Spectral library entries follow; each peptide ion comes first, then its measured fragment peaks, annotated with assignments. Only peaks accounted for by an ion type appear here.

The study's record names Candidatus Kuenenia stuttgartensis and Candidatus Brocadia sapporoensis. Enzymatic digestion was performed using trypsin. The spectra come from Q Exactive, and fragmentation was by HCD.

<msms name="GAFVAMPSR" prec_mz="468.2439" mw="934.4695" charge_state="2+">
<moz>70.066 72.082 101.072 104.054 112.088 120.081 129.066 143.118 171.114 175.120 185.092 219.150 245.125 247.145 276.135 302.152 318.182 341.195 342.178 347.210 359.205 375.205 473.219 490.246 543.272 561.284 660.352 807.422</moz>
<abundance>7 10 7 2 2 100 5 1 2 10 2 18 2 5 18 1 3 1 15 2 14 1 2 14 1 49 15 3</abundance>
<assignment>"P immonium" "V immonium" "a2" "M immonium" "R-NH3 immonium" "F immonium" "b2" "VA-CO internal" "VA internal" "y1" "PS internal" "FV-CO internal" "y2-NH3" "FV internal" "b3" "VAM internal" "AFV internal" "y3-H2O" "y3-NH3" "a4" "y3" "b4" "y4-NH3" "y4" "y5-H2O" "y5" "y6" "y7"</assignment>
</msms>
Estimated confidence: 99%

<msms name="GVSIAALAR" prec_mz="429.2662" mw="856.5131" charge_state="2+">
<moz>60.046 72.082 86.097 129.103 157.098 157.134 158.093 159.113 173.129 175.120 185.129 187.109 201.124 226.120 229.131 244.130 501.317 614.396 701.434</moz>
<abundance>3 29 100 51 10 4 5 8 16 14 3 7 6 5 3 4 18 3 7</abundance>
<assignment>"S immonium" "V immonium" "L/I immonium" "a2" "b2" "IA-CO internal" "y1-NH3" "VS-CO internal" "SI-CO internal" "y1" "IA internal" "VS internal" "SI internal" "b3-H2O" "y2-NH3" "b3" "y5" "y6" "y7"</assignment>
</msms>
Estimated confidence: 95%

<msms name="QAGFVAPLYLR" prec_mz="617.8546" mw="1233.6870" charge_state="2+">
<moz>86.097 101.072 120.081 136.076 143.118 171.114 172.108 175.120 177.103 182.093 183.078 200.104 205.098 239.114 257.127 374.208 386.185 387.165 661.408 732.443 831.513 1035.602</moz>
<abundance>100 15 75 42 7 6 15 32 10 11 6 9 5 7 6 5 7 10 27 27 17 18</abundance>
<assignment>"L/I immonium" "a1" "F immonium" "Y immonium" "VA-CO internal" "VA internal" "a2" "y1" "GF-CO internal" "b2-H2O" "b2-NH3" "b2" "GF internal" "b3-H2O" "b3" "PLY internal" "b4-H2O" "b4-NH3" "y5" "y6" "y7" "y9"</assignment>
</msms>
Estimated confidence: 99%

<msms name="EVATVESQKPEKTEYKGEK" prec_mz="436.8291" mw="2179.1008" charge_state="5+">
<moz>201.125 211.109 229.118 282.146 333.179 383.195 461.276 595.809 596.298 604.815 624.337 668.863 716.337 776.411 831.924 854.428 1208.628</moz>
<abundance>100 23 37 24 46 28 27 40 22 73 30 22 25 23 20 43 29</abundance>
<assignment>"a2" "b2-H2O" "b2" "b3-H2O" "y3" "b4-H2O" "y4" "y10-H2O++" "y10-NH3++" "y10++" "y5" "y11++" "b7" "y13++" "y14-H2O++" "y7" "y10"</assignment>
</msms>
Estimated confidence: 99%

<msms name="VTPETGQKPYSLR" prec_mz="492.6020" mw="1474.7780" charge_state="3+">
<moz>102.056 136.076 159.077 171.114 173.129 175.120 186.088 199.109 201.124 227.103 287.136 318.181 328.152 375.237 425.896 474.767 513.229 525.292 538.300 580.811 589.814 618.327 635.354 638.340 763.449 948.531 1049.578</moz>
<abundance>7 18 4 5 57 26 8 39 29 35 11 17 9 11 8 5 6 25 14 9 13 5 100 21 18 10 18</abundance>
<assignment>"E immonium" "Y immonium" "TG internal" "TP-CO internal" "a2" "y1" "GQ internal" "TP internal" "b2" "PE internal" "TGQ internal" "y5++" "TPE internal" "y3" "y11+++" "y8++" "PETGQ internal" "y9++" "y4" "y10-H2O++" "y10++" "y5-NH3" "y5" "y11++" "y6" "y8" "y9"</assignment>
</msms>
Estimated confidence: 99%